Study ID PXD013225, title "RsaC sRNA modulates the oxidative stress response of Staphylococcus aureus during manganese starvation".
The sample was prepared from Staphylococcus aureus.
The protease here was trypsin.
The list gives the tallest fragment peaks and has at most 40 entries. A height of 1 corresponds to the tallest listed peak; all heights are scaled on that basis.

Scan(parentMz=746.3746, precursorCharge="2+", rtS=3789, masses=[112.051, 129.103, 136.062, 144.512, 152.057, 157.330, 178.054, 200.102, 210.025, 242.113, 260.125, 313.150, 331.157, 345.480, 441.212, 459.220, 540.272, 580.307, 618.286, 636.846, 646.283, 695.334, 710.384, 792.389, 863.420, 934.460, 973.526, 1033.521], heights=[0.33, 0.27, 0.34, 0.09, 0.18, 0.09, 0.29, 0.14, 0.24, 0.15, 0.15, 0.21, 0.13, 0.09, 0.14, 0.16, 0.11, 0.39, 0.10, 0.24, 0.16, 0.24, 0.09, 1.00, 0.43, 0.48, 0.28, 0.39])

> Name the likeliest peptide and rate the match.
1. TGTAQVAAPN[+0.9840]GGGYVK (confidence 0.99)

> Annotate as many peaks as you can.
| m/z | ion |
|---|---|
| 792.389 | y(8) |
| 934.460 | y(10) |
| 863.420 | y(9) |
| 580.307 | y(6) |
| 1033.521 | y(11) |
| 129.103 | y(1)-H2O |
| 695.334 | y(7) |
| 313.150 | b(4)-H2O |
| 459.220 | b(5) |
| 242.113 | b(3)-H2O |
| 260.125 | b(3) |
| 200.102 | internal AQ |
| 441.212 | b(5)-H2O |
| 331.157 | b(4) |
| 540.272 | b(6)-H2O |